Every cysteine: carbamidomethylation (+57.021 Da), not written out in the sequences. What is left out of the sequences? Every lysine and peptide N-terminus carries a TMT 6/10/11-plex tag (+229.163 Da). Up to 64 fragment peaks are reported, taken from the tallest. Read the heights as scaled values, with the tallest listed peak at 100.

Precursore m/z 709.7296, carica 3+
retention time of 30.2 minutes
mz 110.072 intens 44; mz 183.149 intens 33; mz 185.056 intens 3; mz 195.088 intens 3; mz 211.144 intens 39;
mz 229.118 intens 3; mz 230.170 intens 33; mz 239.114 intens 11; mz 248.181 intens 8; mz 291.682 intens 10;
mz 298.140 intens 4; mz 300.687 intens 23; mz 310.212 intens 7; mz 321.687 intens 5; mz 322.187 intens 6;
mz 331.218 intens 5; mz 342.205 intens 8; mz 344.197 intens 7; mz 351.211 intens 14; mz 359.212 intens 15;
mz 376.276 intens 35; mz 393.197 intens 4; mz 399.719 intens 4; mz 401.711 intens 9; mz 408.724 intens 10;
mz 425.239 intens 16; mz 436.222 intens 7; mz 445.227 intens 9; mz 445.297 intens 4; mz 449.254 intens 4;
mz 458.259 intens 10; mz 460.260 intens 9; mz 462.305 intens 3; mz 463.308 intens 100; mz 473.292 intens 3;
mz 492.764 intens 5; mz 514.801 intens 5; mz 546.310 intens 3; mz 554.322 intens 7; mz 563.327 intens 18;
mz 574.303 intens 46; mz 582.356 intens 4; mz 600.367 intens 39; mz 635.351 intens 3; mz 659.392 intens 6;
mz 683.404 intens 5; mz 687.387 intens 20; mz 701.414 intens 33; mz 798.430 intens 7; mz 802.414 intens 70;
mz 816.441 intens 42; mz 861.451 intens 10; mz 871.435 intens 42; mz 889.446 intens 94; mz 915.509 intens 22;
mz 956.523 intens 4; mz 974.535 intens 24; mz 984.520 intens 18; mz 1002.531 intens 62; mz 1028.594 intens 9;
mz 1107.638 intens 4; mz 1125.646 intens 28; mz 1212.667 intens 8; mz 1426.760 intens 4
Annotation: 110.072 H immonium, 183.149 LP-CO internal, 211.144 LP internal, 229.118 LD internal, 230.170 intact tag, 239.114 TH internal, 291.682 y3-H2O++, 300.687 y3++, 310.212 PLV internal, 331.218 a1, 342.205 y4-H2O++, 351.211 y4++, 359.212 b1, 376.276 y1, 399.719 y5-H2O++, 408.724 y5++, 425.239 PLVD internal, 445.297 y2-H2O, 449.254 y6-H2O++, 458.259 y6++, 460.260 b2, 463.308 y2, 514.801 y7++, 546.310 a3, 554.322 y8-H2O++, 563.327 y8++, 574.303 b3, 582.356 y3-H2O, 600.367 y3, 659.392 a4, 683.404 y4-H2O, 687.387 b4, 701.414 y4, 798.430 y5-H2O, 802.414 b5, 816.441 y5, 861.451 a6, 871.435 b6-H2O, 889.446 b6, 915.509 y6, 974.535 a7, 984.520 b7-H2O, 1002.531 b7, 1028.594 y7, 1107.638 y8-H2O, 1125.646 y8, 1212.667 b9, 1426.760 b11
Sequences that fit:
1) ETNLDSLPLVDTHSK (prob. 99%)
Chemical formula: C87[13C]8H157N21[15N]2O31; Share of listed intensity explained: 93%; Bonds covered: 14 of 14; Source protein: Vimentin (VIM, P08670); Position in protein: 425-439; Observed mass: 2126.167 Da; Order not fixed by the main ion series: none

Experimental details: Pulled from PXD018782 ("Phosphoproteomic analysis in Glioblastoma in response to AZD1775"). Sampled organism(s): Homo sapiens. The study characterises how the WEE1 inhibitor AZD1775 changes tyrosine and motif-specific serine/threonine phosphorylation in glioblastoma patient-derived xenograft lines. Tumour tissue samples were TMT-labelled and multiplexed, then phosphopeptides were enriched and measured by LC-MS/MS, so each run holds several treatment conditions. The digestion used trypsin. MS2 fragmentation method: HCD.